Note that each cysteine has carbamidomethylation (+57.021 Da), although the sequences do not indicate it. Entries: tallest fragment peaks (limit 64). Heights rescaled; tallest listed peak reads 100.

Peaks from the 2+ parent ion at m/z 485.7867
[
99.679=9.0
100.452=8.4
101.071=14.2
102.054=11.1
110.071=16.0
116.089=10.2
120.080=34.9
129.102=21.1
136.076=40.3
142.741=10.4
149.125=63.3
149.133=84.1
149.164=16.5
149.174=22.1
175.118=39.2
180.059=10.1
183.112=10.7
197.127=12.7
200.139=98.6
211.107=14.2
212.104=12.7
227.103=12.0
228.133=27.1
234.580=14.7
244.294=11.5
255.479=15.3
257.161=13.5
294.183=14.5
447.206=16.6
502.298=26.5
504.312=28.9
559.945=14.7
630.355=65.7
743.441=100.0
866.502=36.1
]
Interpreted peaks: {"175.118": "y1", "502.298": "y4", "630.355": "y5", "743.441": "y6", "228.133": "b2", "211.107": "b2-NH3", "200.139": "a2", "101.071": "immonium Q"}
Best hit: NLLQDVLR - 0.98
PTMs: none
Calculated monoisotopic mass: 969.5607 Da
Error: -1.9 ppm
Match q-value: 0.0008
Protein: L-fucose kinase (FCSK, Q8N0W3)
Residues: 940-947
Protein's organism: Homo sapiens
Observed mass: 969.559 Da

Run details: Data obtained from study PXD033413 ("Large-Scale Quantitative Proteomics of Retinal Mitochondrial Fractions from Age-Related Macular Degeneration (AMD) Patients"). The sample comes from Homo sapiens. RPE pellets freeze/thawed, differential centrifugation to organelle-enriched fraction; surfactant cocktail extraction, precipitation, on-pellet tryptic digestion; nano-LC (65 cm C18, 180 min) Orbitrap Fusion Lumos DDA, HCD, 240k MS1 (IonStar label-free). Sample details: material: retinal pigment epithelium, organelle-enriched fraction; clinical group: no AMD (Minnesota Grading System stage 1). Peptides were produced with trypsin as the protease. Tandem mass spectra were obtained on Orbitrap Fusion Lumos.